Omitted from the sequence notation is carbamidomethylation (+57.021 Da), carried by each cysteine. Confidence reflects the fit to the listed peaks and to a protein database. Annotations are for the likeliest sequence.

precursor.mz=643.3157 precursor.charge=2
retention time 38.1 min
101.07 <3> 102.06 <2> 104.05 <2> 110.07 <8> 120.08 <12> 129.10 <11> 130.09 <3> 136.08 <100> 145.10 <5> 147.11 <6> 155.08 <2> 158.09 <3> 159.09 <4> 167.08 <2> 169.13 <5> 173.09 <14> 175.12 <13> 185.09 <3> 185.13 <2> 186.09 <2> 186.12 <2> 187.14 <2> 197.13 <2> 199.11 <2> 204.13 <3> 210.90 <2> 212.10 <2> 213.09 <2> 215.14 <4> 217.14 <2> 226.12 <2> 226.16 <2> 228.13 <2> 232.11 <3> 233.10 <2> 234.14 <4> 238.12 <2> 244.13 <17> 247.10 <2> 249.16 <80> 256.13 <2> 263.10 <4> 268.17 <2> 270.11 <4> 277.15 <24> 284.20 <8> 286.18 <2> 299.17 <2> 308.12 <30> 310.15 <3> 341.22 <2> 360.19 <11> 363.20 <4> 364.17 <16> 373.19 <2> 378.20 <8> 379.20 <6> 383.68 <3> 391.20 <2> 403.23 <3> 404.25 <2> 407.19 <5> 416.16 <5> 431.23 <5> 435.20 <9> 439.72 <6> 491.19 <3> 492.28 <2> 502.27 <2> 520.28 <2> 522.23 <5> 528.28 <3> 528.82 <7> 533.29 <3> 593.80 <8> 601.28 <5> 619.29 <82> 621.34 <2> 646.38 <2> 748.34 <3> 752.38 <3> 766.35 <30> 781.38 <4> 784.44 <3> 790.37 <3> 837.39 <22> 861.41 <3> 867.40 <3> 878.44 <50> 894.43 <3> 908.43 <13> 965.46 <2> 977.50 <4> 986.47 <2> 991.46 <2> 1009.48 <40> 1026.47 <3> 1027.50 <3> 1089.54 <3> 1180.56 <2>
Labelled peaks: F immonium 120.08 | y1-H2O 129.10 | y1-NH3 130.09 | Y immonium 136.08 | internal TA-CO 145.10 | y1 147.11 | internal TA-H2O 155.08 | internal PS-H2O 167.08 | internal TA 173.09 | internal PS 185.09 | y2-H2O 186.12 | internal IT-CO 187.14 | internal IT-H2O 197.13 | y2 204.13 | internal IT 215.14 | internal TAA-H2O 226.12 | internal PSA-H2O 238.12 | internal TAA 244.13 | a2 249.16 | internal PSA 256.13 | internal ITA-H2O 268.17 | b2 277.15 | internal ITA 286.18 | y6^2 310.15 | b3-H2O 360.19 | y3 364.17 | b3 378.20 | y7^2 383.68 | internal TAAF 391.20 | internal PSAC 416.16 | b4-H2O 431.23 | y4 435.20 | a5 492.28 | b5-H2O 502.27 | b5 520.28 | y5 522.23 | y6-H2O 601.28 | y6 619.29 | y7-H2O 748.34 | y7 766.35 | y8 837.39 | y9 908.43 | y10-H2O 991.46 | y10 1009.48
Best hit: YITAAFPSACGK
Est. probability: 99%
Runners-up: nothing close
Modified residues: only the fixed ones; Molecular formula: C58H88N14O17S; Calculated monoisotopic mass: 1284.6173 Da; Mass error: -0.3 ppm; Cleavages seen: 10 of 11; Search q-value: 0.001; Order not shown by the fragments: Y1-I2

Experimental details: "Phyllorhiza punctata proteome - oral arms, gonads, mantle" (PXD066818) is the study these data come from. Digestion was done with trypsin. The experiment used Q Exactive HF as its mass spectrometer.